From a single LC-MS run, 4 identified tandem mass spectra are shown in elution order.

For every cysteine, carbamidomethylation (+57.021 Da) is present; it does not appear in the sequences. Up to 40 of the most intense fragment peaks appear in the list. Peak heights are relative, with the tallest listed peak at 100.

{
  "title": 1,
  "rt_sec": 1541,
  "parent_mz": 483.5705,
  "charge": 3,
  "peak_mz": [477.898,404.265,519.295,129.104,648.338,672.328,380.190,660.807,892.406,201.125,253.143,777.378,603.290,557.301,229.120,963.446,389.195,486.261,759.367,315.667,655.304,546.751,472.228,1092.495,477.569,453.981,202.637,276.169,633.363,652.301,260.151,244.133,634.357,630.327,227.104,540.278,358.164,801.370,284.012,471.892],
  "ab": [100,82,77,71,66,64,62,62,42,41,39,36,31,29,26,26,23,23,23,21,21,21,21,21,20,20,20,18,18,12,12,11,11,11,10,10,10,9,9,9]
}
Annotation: y1-18 (129.104) | int(DL-28) (201.125) | y3^2 (202.637) | b2-17 (227.104) | int(DL) (229.120) | b2 (244.133) | y4^2 (260.151) | y5-18^2 (315.667) | int(DLE) (358.164) | y6-18^2 (380.190) | y6^2 (389.195) | y3 (404.265) | p-18^3 (477.569) | p-17^3 (477.898) | b4 (486.261) | y4 (519.295) | b5-17 (540.278) | y9^2 (546.751) | b5 (557.301) | y10^2 (603.290) | y5-18 (630.327) | y5 (648.338) | y11-17^2 (652.301) | b6-17 (655.304) | y11^2 (660.807) | b6 (672.328) | y6-18 (759.367) | y6 (777.378) | b7 (801.370) | y7 (892.406) | y8 (963.446) | y9 (1092.495)
Top hit: KDLEADEEDTRK
Confidence: confident, 99%
Calculated mass: 1447.6791 Da | Precursor mass error: +7.3 ppm | Backbone bonds with an ion: 9 of 11 | Taxon: Homo sapiens | Observed mass: 1447.690 Da

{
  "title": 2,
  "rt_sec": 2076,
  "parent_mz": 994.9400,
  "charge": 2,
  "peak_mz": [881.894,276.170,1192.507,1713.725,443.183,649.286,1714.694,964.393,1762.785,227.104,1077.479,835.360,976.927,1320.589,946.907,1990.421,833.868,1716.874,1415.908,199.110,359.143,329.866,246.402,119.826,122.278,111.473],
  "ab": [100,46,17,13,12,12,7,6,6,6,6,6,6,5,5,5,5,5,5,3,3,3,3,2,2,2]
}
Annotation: a2 (199.110) | b2 (227.104) | y2 (276.170) | int(PTED) (443.183) | y5 (649.286) | y7 (835.360) | y15^2 (881.894) | y8 (964.393) | y9 (1077.479) | y10 (1192.507) | y11 (1320.589) | b15 (1713.725) | y15 (1762.785)
Top hit: PEPTEDKDLEADEEDTR
Confidence: probable, 90%
Calculated mass: 1987.8494 Da | Precursor mass error: +8.0 ppm | Backbone bonds with an ion: 8 of 16 | Taxon: Homo sapiens | Observed mass: 1987.865 Da

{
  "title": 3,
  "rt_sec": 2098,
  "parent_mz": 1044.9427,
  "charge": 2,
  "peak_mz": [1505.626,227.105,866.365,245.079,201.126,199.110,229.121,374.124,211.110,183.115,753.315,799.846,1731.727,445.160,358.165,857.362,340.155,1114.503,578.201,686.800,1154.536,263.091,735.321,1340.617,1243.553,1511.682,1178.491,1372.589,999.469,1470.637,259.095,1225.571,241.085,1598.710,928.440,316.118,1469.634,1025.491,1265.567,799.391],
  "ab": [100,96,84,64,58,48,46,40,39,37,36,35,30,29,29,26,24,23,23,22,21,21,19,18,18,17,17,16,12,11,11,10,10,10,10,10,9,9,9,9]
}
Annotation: int(PT) (199.110) | a2 (201.126) | b2-18 (211.110) | int(EP) (227.105) | b2 (229.121) | int(EE-18) (241.085) | y2-18 (245.079) | int(EE) (259.095) | y2 (263.091) | int(EAD) (316.118) | b3-18 (340.155) | b3 (358.165) | y3-18 (374.124) | int(EADE) (445.160) | y5 (578.201) | y13^2 (753.315) | y15-18^2 (857.362) | y15^2 (866.365) | b10 (1154.536) | y10 (1178.491) | y13 (1505.626) | b13 (1511.682) | y15 (1731.727)
Top hit: EVEPEPTEDKDLEADEED
Confidence: probable, 90%
Calculated mass: 2087.8542 Da | Precursor mass error: +7.9 ppm | Backbone bonds with an ion: 7 of 17 | Taxon: Homo sapiens | Observed mass: 2087.871 Da

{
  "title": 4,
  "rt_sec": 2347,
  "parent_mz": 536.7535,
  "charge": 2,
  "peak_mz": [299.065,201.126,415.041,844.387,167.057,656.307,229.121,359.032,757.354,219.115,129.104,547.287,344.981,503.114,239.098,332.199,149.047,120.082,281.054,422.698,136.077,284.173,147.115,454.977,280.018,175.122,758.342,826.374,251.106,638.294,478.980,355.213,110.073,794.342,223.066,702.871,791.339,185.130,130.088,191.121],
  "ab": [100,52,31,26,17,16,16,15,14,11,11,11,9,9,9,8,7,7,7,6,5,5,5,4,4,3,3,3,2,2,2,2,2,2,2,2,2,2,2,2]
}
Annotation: immonium H (110.073) | y1-18 (129.104) | y1-17 (130.088) | y1 (147.115) | a2 (201.126) | b2 (229.121) | y2 (284.173) | y3 (355.213) | y8^2 (422.698) | y6-18 (638.294) | y6 (656.307) | y7 (757.354) | y8-18 (826.374) | y8 (844.387)
Top hit: DLSTGEDAHK
Confidence: confident, 99%
Calculated mass: 1071.4833 Da | Precursor mass error: +8.6 ppm | Backbone bonds with an ion: 6 of 9 | Taxon: Homo sapiens | Observed mass: 1071.492 Da

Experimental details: Sample source (organism): Homo sapiens. Which fragmentation method? HCD.